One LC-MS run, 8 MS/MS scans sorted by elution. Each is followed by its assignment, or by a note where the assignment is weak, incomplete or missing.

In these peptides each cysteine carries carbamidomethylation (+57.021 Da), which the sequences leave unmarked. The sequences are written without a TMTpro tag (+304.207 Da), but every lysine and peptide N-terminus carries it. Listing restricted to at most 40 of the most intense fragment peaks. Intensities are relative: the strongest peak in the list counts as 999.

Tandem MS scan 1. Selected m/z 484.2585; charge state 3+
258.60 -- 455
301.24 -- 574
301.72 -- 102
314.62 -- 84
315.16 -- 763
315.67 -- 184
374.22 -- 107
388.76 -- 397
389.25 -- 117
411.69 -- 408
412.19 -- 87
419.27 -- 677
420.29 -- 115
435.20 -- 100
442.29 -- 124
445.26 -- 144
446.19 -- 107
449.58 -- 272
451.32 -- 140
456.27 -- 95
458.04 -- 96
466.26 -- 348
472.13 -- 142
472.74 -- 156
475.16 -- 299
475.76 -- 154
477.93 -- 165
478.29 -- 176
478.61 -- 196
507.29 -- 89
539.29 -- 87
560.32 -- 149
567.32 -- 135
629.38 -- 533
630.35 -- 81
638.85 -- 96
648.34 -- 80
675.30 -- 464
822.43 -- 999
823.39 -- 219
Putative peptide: NPLFDDAQAR (near certain, 99%)
Mods: only the fixed ones
Elemental formula: C57[13C]7H100N16[15N]2O20
Mass error: -0.0 ppm
Backbone bonds with an ion: 7 of 9
Taxon: Streptomyces formicae
Order not fixed by the main ion series: P2-L3, Q8-A9
Fragment matches:
mz,ion
374.22,y3
388.76,b4(2+)
411.69,y7(2+)
419.27,b1
420.29,b1 M+1
445.26,y4
478.61,p-18(3+)
539.29,b7(2+)
560.32,y5
629.38,b3
630.35,b3 M+1
638.85,b9(2+)
675.30,y6
822.43,y7
823.39,y7 M+1

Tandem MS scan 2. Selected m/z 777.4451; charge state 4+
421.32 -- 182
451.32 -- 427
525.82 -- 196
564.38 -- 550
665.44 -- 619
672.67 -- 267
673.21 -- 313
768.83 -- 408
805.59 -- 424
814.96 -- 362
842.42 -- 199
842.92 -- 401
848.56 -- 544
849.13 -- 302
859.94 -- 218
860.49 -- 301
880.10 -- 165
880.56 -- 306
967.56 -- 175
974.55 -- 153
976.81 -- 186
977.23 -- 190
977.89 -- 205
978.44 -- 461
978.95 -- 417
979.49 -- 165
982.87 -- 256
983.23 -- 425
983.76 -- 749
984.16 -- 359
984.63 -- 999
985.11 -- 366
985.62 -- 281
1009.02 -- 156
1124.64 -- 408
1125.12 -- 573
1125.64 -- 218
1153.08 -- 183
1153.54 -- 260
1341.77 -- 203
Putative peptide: LKAEVSHTEDTITVDGHTIK (very likely, 90%)
Mods: only the fixed ones
Elemental formula: C118[13C]21H231N29[15N]6O43
Mass error: +0.7 ppm
Backbone bonds with an ion: 8 of 19
Taxon: Streptomyces formicae
Order not fixed by the main ion series: L1-E4, V5-D10, T11-V14
Fragment matches:
mz,ion
451.32,y1
525.82,b4(2+)
564.38,y2
665.44,y3
814.96,b17(3+)
842.42,y5-17
848.56,b18(3+)
859.94,b10(2+)
974.55,y6
1009.02,b13-17(2+) or b13-18(2+)
1124.64,b15(2+)
1153.54,b16(2+)

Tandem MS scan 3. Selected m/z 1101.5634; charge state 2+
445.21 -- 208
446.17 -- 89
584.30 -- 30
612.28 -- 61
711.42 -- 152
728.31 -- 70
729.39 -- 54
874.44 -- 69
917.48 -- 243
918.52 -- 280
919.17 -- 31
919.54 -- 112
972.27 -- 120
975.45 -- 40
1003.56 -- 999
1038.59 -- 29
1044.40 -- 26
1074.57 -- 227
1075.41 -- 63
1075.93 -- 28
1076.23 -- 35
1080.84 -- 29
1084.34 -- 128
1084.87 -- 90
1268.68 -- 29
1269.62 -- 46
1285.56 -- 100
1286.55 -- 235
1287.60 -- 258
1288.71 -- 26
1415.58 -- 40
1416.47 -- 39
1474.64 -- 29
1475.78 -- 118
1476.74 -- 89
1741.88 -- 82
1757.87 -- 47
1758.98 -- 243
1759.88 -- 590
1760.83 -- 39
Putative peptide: ALDALEPGTGSGTPSVPSQN (toss-up, 60%)
Fragment matches:
mz,ion
445.21,y4
728.31,y7
917.48,b6
1268.68,y14-17
1285.56,y14
1474.64,b13
1757.87,b16

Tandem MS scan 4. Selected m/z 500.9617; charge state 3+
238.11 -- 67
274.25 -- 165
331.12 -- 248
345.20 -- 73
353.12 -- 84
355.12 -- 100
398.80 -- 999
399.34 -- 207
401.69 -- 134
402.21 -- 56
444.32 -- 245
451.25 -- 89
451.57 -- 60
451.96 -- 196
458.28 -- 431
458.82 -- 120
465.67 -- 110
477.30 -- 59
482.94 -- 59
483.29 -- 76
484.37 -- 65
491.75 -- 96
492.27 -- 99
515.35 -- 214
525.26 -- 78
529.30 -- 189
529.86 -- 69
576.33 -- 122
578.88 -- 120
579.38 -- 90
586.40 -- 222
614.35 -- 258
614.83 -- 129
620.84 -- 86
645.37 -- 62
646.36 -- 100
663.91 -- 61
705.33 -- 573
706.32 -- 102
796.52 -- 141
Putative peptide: GDVEPLAAVAVR (near certain, 99%)
Mods: only the fixed ones
Elemental formula: C60[13C]7H114N16[15N]2O20
Mass error: +0.0 ppm
Backbone bonds with an ion: 9 of 11
Taxon: Streptomyces formicae
Order not fixed by the main ion series: G1-D2, P5-L6
Fragment matches:
mz,ion
274.25,y2
345.20,y3
398.80,y8(2+)
444.32,y4
458.28,b6(2+)
477.30,b2
515.35,y5
529.30,b8(2+)
576.33,b3
578.88,b9(2+)
586.40,y6
614.35,b10(2+)
663.91,b11(2+)
705.33,b4
706.32,b4 M+1
796.52,y8

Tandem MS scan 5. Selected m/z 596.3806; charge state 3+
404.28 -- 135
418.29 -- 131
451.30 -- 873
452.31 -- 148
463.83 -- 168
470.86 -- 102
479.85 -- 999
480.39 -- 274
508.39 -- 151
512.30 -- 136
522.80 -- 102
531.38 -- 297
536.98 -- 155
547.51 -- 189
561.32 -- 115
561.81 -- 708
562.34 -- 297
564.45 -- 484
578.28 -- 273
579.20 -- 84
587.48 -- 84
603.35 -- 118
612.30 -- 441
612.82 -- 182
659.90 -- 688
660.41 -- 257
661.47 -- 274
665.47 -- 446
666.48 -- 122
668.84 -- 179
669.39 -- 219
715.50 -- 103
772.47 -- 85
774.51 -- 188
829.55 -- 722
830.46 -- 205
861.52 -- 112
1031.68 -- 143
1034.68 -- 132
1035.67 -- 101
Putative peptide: VPTLGGPPVTLK (near certain, 99%)
Mods: only the fixed ones
Elemental formula: C71[13C]14H145N15[15N]4O21
Mass error: -0.8 ppm
Backbone bonds with an ion: 9 of 11
Taxon: Streptomyces formicae
Order not fixed by the main ion series: P2-L4
Fragment matches:
mz,ion
404.28,b1
451.30,y1
452.31,y1 M+1
463.83,b7(2+)
479.85,y6(2+)
508.39,y7(2+)
512.30,b8(2+)
536.98,y8(2+)
561.81,b9(2+)
564.45,y2
612.30,b10(2+)
659.90,b11-18(2+)
665.47,y3
666.48,y3 M+1
669.39,b11(2+)
715.50,b4
772.47,b5
829.55,b6
830.46,b6 M+1
861.52,y5

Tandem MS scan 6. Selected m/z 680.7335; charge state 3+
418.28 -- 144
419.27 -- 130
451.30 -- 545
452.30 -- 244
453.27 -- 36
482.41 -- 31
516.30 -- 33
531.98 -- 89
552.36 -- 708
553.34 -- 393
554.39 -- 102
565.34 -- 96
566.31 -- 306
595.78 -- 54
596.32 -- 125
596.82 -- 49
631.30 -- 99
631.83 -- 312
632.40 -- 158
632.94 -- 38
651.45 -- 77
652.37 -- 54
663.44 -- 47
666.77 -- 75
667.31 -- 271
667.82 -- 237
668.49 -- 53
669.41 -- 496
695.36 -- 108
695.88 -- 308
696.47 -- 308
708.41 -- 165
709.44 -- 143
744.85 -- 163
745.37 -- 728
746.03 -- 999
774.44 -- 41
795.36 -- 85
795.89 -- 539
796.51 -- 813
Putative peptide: TSVQEIVEAAGVTK (very likely, 90%)
Mods: only the fixed ones
Elemental formula: C77[13C]14H156N18[15N]4O29
Mass error: +1.3 ppm
Backbone bonds with an ion: 7 of 13
Order not fixed by the main ion series: T1-S2, V3-E8
Fragment matches:
mz,ion
451.30,y1
552.36,y2
595.78,b8(2+)
631.83,b9(2+)
651.45,y3
667.31,b10(2+)
695.88,b11(2+)
708.41,y4
745.37,b12(2+)
774.44,y12(2+)
795.89,b13(2+)

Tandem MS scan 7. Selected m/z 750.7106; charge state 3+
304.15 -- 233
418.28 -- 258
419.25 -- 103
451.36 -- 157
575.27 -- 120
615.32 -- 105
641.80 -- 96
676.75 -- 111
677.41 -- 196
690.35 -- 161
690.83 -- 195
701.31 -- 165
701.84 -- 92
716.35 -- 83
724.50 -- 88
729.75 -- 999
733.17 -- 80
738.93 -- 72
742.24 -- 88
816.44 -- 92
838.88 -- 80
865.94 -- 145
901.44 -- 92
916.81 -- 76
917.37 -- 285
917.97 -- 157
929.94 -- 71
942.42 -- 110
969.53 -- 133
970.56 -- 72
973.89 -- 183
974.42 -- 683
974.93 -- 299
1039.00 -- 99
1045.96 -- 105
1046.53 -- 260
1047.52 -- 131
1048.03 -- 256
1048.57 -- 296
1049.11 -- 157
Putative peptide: LPPELDFAGM[+15.9949]FHGVDER (very likely, 90%)
Mods: oxidation on M10
Elemental formula: C95[13C]7H153N23[15N]2O30S
Mass error: -0.5 ppm
Backbone bonds with an ion: 5 of 16
Order not fixed by the main ion series: P2-D6, F7-H12, G13-D15
Fragment matches:
mz,ion
304.15,y2
418.28,b1
575.27,y5
838.88,b12(2+)
917.37,y16(2+)
969.53,b6
970.56,b6 M+1
974.42,b15(2+)
1039.00,b16(2+)

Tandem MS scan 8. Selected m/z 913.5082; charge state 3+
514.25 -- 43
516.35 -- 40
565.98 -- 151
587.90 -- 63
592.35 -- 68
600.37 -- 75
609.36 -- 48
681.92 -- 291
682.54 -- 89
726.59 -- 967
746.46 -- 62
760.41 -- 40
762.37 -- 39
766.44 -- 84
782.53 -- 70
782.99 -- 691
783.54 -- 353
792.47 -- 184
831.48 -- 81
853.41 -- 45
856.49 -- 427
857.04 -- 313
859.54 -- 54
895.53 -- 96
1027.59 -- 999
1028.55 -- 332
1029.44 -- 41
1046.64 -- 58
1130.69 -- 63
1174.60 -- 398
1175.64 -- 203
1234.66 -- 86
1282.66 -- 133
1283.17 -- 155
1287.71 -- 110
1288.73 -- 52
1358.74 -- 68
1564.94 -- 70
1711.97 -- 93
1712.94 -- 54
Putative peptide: SAVALLGDVSYALFPVAQDTAAVR (very likely, 90%)
Mods: only the fixed ones
Elemental formula: C118[13C]7H201N29[15N]2O37
Mass error: +1.9 ppm
Backbone bonds with an ion: 12 of 23
Taxon: Streptomyces formicae
Order not fixed by the main ion series: S1-L5, G7-D8, P15-V16, Q18-V23
Fragment matches:
mz,ion
514.25,y10(2+)
516.35,b8(2+)
565.98,b9(2+)
587.90,y11(2+)
609.36,b10(2+)
726.59,b12(2+)
746.46,b5
760.41,y7
782.99,b13(2+)
831.48,y8
856.49,b14(2+)
859.54,b6
1027.59,y10
1028.55,y10 M+1
1130.69,b9
1174.60,y11
1175.64,y11 M+1
1283.17,b23(2+)
1287.71,y12
1288.73,y12 M+1
1358.74,y13
1564.94,b13
1711.97,b14
1712.94,b14 M+1

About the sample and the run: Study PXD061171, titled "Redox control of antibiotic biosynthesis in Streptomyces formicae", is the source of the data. The sample derives from Streptomyces formicae. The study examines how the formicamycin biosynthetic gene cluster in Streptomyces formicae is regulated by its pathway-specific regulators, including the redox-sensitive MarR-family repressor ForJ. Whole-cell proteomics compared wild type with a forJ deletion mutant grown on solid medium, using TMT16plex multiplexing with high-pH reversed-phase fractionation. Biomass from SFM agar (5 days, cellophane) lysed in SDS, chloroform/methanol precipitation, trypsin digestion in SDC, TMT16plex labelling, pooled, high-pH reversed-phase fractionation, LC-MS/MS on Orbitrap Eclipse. Recorded for this sample: material: whole-cell biomass; medium: SFM agar; time: 5 days growth. Proteins were digested with trypsin. The peptide ions were fragmented by CID; the mass spectrometer was Orbitrap Eclipse. The fragment scans are low resolution (about ±0.5 m/z).